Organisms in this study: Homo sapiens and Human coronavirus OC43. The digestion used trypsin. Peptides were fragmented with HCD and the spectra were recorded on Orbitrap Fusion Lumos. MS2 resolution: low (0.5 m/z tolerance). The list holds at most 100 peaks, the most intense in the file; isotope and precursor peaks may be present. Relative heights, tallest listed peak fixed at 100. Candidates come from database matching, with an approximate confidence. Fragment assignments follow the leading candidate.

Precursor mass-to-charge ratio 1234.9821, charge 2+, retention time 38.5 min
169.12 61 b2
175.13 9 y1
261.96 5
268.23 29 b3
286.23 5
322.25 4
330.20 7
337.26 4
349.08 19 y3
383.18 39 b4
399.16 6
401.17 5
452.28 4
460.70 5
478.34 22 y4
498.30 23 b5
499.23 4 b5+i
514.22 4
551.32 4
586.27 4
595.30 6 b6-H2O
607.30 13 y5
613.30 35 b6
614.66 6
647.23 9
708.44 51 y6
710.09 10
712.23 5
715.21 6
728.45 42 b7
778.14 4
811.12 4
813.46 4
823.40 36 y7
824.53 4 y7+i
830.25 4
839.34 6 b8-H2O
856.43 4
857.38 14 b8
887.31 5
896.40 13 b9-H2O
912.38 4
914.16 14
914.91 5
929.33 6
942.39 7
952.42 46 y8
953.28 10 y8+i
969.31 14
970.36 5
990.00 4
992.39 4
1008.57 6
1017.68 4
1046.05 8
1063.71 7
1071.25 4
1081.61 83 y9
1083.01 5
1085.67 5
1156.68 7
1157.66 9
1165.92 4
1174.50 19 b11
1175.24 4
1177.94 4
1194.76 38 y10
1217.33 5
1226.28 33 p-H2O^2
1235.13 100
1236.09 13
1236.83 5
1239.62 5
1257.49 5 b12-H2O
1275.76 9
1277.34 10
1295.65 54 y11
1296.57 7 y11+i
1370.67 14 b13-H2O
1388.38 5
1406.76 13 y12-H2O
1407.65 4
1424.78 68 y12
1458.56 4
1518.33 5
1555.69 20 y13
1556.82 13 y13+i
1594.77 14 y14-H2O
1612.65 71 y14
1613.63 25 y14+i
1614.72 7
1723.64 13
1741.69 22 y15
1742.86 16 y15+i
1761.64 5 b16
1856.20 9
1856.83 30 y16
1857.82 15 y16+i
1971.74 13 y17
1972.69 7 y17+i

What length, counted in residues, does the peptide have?
Residue count: 22.

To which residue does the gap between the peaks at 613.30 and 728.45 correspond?
The peaks are 115.15 apart, matching aspartate (D) with residue mass 115.03.

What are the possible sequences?
1. PAVDDDDEGMETLEEDTEESSR (confidence 99%)

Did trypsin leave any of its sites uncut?
No missed sites.